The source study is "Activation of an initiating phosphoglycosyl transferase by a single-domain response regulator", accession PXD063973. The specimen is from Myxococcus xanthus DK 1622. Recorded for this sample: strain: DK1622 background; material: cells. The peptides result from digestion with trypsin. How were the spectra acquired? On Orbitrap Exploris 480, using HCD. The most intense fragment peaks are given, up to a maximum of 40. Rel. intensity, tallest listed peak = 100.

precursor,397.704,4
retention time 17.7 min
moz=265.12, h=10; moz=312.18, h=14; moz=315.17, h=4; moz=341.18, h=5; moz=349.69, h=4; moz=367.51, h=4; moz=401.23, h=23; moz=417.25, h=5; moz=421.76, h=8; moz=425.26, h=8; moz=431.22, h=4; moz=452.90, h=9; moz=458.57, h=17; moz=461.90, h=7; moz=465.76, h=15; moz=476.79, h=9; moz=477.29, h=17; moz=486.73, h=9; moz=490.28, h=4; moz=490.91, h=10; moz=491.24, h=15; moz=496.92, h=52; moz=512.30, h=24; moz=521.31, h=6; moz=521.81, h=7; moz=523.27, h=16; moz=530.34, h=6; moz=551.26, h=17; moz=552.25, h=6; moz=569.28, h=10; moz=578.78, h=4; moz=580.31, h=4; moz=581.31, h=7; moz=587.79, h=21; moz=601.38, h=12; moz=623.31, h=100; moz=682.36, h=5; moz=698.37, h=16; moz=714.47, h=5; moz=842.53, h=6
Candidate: VDKAEDELRDLER, confident, 99%
PTMs: none; Chemical formula: C65H110N20O26; Theoretical neutral mass: 1586.7900 Da; Matched intensity: 49%; Backbone bonds with an ion: 8 of 12; Precursor neutral mass: 1586.787 Da; Order not shown by the fragments: L8-D10, L11-R13
Annotation: 315.17 is internal DKA | 401.23 is y6++ | 417.25 is y3 | 458.57 is y11+++ | 465.76 is y7++ | 496.92 is y12+++ | 523.27 is y8++ | 578.78 is y9-H2O++ | 587.79 is y9++ | 623.31 is y10++